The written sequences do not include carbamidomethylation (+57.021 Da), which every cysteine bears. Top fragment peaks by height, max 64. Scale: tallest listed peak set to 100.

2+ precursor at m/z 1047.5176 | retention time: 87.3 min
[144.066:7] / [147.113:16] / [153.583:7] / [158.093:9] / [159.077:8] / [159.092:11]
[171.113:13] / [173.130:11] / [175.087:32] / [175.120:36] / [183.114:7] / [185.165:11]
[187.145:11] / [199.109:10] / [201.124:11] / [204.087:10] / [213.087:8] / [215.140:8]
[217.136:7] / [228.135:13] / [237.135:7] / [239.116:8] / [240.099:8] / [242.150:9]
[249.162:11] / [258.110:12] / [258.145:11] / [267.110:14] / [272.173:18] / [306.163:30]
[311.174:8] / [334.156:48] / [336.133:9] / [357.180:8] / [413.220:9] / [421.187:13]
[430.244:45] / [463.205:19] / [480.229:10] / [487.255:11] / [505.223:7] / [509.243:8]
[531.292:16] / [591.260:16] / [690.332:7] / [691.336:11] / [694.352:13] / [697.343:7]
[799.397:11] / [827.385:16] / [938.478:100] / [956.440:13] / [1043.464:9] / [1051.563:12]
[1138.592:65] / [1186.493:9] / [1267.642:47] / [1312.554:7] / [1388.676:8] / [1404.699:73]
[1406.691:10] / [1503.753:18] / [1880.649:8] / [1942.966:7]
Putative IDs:
#1 FWEQVHESIPFYTPTGR | 50%
#2 FWEQVHESLPFYTPTGR | 50%
Measured neutral mass: 2093.021 Da
Ions assigned (first sequence): 938.478 [y8] | 1404.699 [y12] | 1138.592 [y10] | 334.156 [b2] | 1267.642 [y11] | 430.244 [y4] | 175.120 [y1] | 306.163 [a2] | 463.205 [b3] | 1503.753 [y13] | 531.292 [y5] | 827.385 [b6] | 591.260 [b4] | 267.110 [internal HE] | 956.440 [b7] | 694.352 [y6] | 228.135 [internal QV] | 171.113 [internal TP-CO] | 258.110 [internal EQ] | 1051.563 [y9] | 799.397 [a6] | 159.092 [Imm-W] | 201.124 [internal SI] | 173.130 [internal SI-CO] | 199.109 [internal TP] | 1043.464 [b8] | 413.220 [y4-NH3] | 158.093 [y1-NH3] | 239.116 [internal HE-CO] | 159.077 [internal TG] | 357.180 [internal EQV] | 240.099 [internal EQ-H2O] | 509.243 [internal PFYT] | 690.332 [b5] | 183.114 [internal SI-H2O] | 237.135 [internal VH]

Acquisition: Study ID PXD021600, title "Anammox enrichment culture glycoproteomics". Species listed for the study: Candidatus Kuenenia stuttgartensis and Candidatus Brocadia sapporoensis. Sample details: material: enrichment culture biomass. Enzyme: trypsin. Note that the data were acquired on Q Exactive with HCD fragmentation.